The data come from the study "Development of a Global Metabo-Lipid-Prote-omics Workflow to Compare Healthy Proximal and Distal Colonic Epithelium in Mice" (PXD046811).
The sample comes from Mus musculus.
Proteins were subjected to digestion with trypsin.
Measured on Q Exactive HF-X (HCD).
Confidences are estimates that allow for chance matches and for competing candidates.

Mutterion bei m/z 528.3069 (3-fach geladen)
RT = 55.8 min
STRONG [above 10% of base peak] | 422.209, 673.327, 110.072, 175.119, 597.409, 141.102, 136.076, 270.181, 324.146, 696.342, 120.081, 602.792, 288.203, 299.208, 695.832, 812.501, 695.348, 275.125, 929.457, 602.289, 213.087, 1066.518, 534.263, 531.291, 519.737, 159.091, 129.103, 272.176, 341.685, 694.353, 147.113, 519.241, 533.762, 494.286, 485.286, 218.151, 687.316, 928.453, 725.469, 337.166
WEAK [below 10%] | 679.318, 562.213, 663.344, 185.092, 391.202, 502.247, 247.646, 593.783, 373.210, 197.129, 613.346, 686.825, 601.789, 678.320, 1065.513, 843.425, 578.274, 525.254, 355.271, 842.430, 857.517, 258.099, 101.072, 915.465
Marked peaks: y1 = 175.119, y2 = 288.203, y5 = 597.409, y5^2+ = 299.208, y7 = 725.469, y8 = 812.501, b4 = 485.286, b5 = 613.346, b9 = 915.465, b6-H2O^2+ = 341.685, imm. Q = 101.072
Match: RLSQQSASGAPVLLR
Chance of being right: 0.99
Alternatives: n/a
Modifications: none; Calculated mass: 1581.8951 Da; Mass error: +2.4 ppm; Share of listed intensity explained: 18%; Cleavages seen: 8 of 14; From protein: Persulfide dioxygenase ETHE1, mitochondrial (Ethe1, Q9DCM0); Position in protein: 12-26; Precursor neutral mass: 1581.899 Da; Residues the ladder does not order: R1-Q4, S6-A7, P11-L13